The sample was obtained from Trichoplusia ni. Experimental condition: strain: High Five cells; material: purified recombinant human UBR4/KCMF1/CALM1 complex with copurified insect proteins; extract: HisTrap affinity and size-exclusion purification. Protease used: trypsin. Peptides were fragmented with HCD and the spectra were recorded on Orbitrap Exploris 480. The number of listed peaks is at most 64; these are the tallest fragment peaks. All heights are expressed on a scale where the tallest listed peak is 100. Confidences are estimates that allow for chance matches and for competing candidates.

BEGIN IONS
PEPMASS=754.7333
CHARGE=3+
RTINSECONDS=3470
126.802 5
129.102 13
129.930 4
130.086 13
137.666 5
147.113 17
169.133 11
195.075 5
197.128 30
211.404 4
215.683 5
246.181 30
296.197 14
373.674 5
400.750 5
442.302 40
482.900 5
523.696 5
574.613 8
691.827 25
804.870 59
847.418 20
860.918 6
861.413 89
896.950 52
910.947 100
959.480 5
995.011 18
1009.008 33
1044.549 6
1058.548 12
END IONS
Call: [Gln->pyro-Glu]-QPRQRQQSSSSEPELVPVVK 0.90
Modifications: cyclisation to pyroglutamate on the N-terminus | Mass error: +0.7 ppm | Intensity explained: 76% | Cleavages seen: 7 of 19 | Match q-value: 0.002 | From protein: Cyclin-T-like (LOC113504303, A0A7E5WQB7) | Location: 553-572 | Organism: Trichoplusia ni | Neutral mass: 2261.178 Da
Peaks accounted for: 910.947 is b16++; 861.413 is b15++; 804.870 is b14++; 442.302 is y4; 1009.008 is b18++; 197.128 is internal VP; 246.181 is y2; 691.827 is b12++; 147.113 is y1; 296.197 is internal VPV; 129.102 is y1-H2O; 130.086 is y1-NH3; 1058.548 is b19++; 169.133 is internal VP-CO; 959.480 is b17++